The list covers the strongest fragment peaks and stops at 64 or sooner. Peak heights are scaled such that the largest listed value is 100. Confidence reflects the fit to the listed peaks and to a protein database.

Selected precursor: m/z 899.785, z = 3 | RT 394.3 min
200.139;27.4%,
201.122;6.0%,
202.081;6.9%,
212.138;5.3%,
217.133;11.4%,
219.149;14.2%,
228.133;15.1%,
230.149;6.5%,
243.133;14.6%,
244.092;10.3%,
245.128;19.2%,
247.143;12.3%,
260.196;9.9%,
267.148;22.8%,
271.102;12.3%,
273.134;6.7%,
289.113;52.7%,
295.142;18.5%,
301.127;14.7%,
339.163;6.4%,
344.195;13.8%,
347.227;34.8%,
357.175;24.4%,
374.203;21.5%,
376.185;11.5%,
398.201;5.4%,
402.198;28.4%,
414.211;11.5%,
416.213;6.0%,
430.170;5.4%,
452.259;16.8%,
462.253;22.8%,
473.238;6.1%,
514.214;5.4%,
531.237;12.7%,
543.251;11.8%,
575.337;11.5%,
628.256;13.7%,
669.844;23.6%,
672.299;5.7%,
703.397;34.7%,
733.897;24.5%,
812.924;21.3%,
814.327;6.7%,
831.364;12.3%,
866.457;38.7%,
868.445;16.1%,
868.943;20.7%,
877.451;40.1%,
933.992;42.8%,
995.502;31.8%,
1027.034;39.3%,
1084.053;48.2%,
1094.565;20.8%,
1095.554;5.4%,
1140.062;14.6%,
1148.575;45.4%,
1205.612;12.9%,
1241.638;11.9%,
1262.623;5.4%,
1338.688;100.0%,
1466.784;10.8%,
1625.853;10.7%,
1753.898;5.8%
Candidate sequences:
- SSNLENWIEGTKPFVEYGAIDSLK, probability 99%
Molecular formula: C122H185N29O40 | Calculated monoisotopic mass: 2696.3334 Da | Explained intensity: 91% | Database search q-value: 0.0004 | Precursor neutral mass: 2696.333 Da
Annotation: 1338.69 -> y12, 289.11 -> b3, 1084.05 -> y19++, 1148.58 -> y20++, 933.99 -> y17++, 877.45 -> y16++, 1027.03 -> y18++, 866.46 -> y8, 347.23 -> y3, 703.40 -> y7, 995.50 -> y9, 402.20 -> b4, 200.14 -> internal NL-CO, 733.90 -> y13++, 357.18 -> internal NLE, 669.84 -> y12++, 462.25 -> y4, 374.20 -> a4, 812.92 -> y15++, 1094.57 -> y10, 868.94 -> y16-NH3++, 245.13 -> internal PF, 868.45 -> y16-H2O++, 228.13 -> internal NL, 301.13 -> internal NW, 243.13 -> internal LE, 1140.06 -> y20-NH3++, 219.15 -> internal FV-CO, 344.20 -> internal PFV, 628.26 -> b6-NH3, 531.24 -> b5, 247.14 -> internal FV, 271.10 -> b3-H2O, 831.36 -> b7, 1241.64 -> y11, 543.25 -> internal LENW, 575.34 -> y5, 414.21 -> internal NWI, 376.19 -> internal FVE, 217.13 -> internal PF-CO, 1466.78 -> y13, 244.09 -> internal EN, 260.20 -> y2, 202.08 -> internal SN, 814.33 -> b7-NH3, 273.13 -> internal NW-CO, 230.15 -> internal TK, 339.16 -> internal NLE-H2O, 473.24 -> internal PFVE, 416.21 -> internal EGTK, 201.12 -> internal SL, 1753.90 -> y16, 430.17 -> internal ENW, 514.21 -> b5-NH3, 212.14 -> internal TK-H2O

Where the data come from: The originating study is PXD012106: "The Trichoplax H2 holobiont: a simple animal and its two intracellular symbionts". The biological source of the sample is Trichoplax sp. H2. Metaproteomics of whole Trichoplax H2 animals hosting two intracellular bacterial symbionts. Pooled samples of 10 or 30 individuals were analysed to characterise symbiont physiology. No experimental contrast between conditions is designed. Sample details: material: whole animals. Digestion of the proteins employed trypsin. Tandem mass spectra were obtained on Q Exactive by means of HCD fragmentation.